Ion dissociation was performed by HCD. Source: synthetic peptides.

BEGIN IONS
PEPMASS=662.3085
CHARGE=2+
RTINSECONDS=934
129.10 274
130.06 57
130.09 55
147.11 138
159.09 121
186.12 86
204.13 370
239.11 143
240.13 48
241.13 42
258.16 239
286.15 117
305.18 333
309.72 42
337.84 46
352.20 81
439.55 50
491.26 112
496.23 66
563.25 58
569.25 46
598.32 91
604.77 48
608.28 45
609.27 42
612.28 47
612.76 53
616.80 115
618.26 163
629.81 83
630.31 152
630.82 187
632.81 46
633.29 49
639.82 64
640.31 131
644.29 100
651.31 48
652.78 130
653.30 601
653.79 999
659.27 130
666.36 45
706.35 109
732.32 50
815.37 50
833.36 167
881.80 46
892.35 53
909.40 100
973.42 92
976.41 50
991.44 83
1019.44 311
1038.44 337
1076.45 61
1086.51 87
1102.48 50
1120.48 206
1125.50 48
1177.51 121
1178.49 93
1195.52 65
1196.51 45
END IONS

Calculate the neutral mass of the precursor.
Subtract 1.00728 from the m/z and multiply the result by 2: 1322.602 Da.

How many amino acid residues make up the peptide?
A total of 11 residues.

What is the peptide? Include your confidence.
VC(cam)RSDNTWTGK
Probability correct: 99%

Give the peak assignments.
y1-H2O = 129.10 | y1-NH3 = 130.09 | y1 = 147.11 | imm W = 159.09 | y2-H2O = 186.12 | y2 = 204.13 | y3 = 305.18 | y4 = 491.26 | b5 = 618.26 | precursor-H2O²⁺ = 653.30 | precursor-NH3²⁺ = 653.79 | y6 = 706.35 | b7 = 833.36 | a8 = 991.44 | b8 = 1019.44 | b9-H2O = 1102.48 | b9 = 1120.48 | b10 = 1177.51

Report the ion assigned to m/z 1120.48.
m/z 1120.48 is identified as b9, representing the first 9 residues (VCRSDNTWT), charge 1+.